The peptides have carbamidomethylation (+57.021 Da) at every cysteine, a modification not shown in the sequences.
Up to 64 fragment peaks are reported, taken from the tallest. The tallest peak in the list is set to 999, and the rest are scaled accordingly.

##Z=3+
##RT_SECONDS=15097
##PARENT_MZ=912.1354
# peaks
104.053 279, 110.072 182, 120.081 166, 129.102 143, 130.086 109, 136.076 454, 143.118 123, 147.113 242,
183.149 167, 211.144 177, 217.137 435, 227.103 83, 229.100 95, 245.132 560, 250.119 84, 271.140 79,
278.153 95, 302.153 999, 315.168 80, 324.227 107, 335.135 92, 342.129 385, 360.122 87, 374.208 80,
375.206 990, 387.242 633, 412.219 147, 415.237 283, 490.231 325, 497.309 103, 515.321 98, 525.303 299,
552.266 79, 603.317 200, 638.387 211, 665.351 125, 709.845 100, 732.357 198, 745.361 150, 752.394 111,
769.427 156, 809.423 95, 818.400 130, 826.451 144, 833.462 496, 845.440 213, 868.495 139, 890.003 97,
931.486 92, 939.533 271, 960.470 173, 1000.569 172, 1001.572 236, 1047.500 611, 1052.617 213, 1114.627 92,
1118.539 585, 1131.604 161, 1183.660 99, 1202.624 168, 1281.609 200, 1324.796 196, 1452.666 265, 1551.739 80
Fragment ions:
mz,ion
147.113,y1 +K
278.153,y2 +M
375.206,y3 +P
490.231,y4 +D
603.317,y5 +L
732.357,y6 +E
845.440,y7 +L
960.470,y8 +D
1047.500,y9 +S
1118.539,y10 +A
1281.609,y11 +Y
1452.666,y13 +GN
1551.739,y14 +V
245.132,b2 +ML
302.153,b3 +G
415.237,b4 +I
826.451,b8
939.533,b9 +I
1052.617,b10 +L
1183.660,b11 +M
129.102,y1-18
130.086,y1-17
809.423,b8-17
217.137,a2
387.242,a4
183.149,int(IP-28)
211.144,int(IP)
229.100,int(PM)
271.140,int(VGN)
315.168,int(ISN)
324.227,int(IPI)
335.135,int(GNY)
412.219,int(PISN)
525.303,int(PISNI)
638.387,int(PISNIL)
104.053,Imm-M
136.076,Imm-Y
Candidates, best first:
1. MLGIPISNILMVGNYASDLELDPMK	0.99
Modified residues: none | Calculated monoisotopic mass: 2733.3791 Da | Bonds covered: 19 of 24 | Protein match: Interferon-induced protein 44-like (IFI44L, Q53G44) | Protein's organism: Homo sapiens | Residues the ladder does not order: M1-L2, P5-N8, G13-N14

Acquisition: The sample analysed here came from Homo sapiens. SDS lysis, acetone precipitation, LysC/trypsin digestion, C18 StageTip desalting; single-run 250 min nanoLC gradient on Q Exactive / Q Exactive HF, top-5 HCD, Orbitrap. Sample details: material: cell line; strain: KURAMOCHI. Peptides were generated by digestion with trypsin. The fragmentation method was HCD.